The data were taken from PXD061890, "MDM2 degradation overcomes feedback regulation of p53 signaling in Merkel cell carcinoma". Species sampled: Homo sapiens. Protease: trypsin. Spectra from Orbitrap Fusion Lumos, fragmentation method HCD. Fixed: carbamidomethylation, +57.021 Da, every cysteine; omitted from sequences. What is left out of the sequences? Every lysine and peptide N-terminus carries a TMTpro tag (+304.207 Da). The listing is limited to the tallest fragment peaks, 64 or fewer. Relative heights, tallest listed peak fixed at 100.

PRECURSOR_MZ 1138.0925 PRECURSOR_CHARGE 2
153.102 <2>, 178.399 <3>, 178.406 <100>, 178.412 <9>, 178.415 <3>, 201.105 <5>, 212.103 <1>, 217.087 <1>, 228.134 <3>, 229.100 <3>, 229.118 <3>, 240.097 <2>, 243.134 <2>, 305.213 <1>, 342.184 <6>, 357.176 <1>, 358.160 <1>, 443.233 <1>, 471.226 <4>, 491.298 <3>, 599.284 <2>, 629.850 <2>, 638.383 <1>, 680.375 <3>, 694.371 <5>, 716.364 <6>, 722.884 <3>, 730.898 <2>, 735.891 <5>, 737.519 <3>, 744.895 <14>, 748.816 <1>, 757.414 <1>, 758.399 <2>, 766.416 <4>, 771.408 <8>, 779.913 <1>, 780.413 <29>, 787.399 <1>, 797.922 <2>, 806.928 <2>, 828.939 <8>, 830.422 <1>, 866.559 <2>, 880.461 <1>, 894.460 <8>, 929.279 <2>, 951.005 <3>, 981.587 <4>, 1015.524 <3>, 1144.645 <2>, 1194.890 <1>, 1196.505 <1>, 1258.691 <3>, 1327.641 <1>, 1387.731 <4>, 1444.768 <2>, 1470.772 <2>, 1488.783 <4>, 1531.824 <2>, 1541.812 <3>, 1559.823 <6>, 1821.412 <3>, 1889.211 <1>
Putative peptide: KEDYNETAPMLEQV
Posterior probability: 0.99
Modified residues: only the fixed ones
Theoretical neutral mass: 2274.1699 Da
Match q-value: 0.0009
Protein: Isoform 2 of PHD finger protein 20-like protein 1 (PHF20L1, A8MW92-2)
Protein positions: 272-285
Order taken from the database: Q13-V14
Fragment assignments: y2-H2O = 228.134, y2-NH3 = 229.118, cleaved tag = 305.213, internal-PML = 342.184, y3-H2O = 357.176, y3-NH3 = 358.160, internal-PMLE = 471.226, internal-PMLEQ = 599.284, y6 = 716.364, b7-H2O++ = 735.891, b1 = 737.519, b7++ = 744.895, b8-H2O++ = 771.408, b8++ = 780.413, y7 = 787.399, b9++ = 828.939, b2 = 866.559, b10++ = 894.460, b11++ = 951.005, b3 = 981.587, b12++ = 1015.524, b4 = 1144.645, b5 = 1258.691, b6 = 1387.731, b7-H2O = 1470.772, b7 = 1488.783, a8 = 1531.824, b8-H2O = 1541.812, b8 = 1559.823